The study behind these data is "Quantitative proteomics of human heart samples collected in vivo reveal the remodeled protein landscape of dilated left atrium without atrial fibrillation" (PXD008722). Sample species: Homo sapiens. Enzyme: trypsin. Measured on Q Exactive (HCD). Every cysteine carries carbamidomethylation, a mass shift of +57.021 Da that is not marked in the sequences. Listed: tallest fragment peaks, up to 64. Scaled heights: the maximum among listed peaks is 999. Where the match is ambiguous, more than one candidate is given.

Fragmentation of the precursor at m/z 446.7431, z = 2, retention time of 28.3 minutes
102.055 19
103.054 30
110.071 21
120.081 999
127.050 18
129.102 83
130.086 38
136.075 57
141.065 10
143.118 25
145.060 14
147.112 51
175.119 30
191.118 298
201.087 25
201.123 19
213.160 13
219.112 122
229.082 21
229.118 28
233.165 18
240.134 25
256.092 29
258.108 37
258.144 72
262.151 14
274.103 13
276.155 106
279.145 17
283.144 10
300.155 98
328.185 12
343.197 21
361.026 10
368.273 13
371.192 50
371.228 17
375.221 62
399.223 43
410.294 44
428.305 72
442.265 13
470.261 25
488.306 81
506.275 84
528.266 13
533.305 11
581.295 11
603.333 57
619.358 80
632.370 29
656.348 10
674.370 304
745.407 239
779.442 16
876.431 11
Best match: FAADLVEK
Estimated confidence: near certain
Modifications: none | Chemical formula: C41H65N9O13 | Monoisotopic mass: 891.4702 Da | Share of listed intensity explained: 77% | Backbone bonds with an ion: 7 of 7 | Protein's organism: Homo sapiens | Residues whose order the peaks leave open: none
Fragment annotation:
102.055	imm E
120.081	imm F
129.102	y1-H2O
130.086	y1-NH3
147.112	y1
191.118	a2
201.123	DL-CO internal
213.160	LV internal
219.112	b2
229.118	DL internal
258.108	AAD internal
258.144	y2-H2O
262.151	a3
276.155	y2
300.155	ADL internal
328.185	DLV internal
371.192	AADL internal
375.221	y3
399.223	ADLV internal
488.306	y4
603.333	y5
674.370	y6
745.407	y7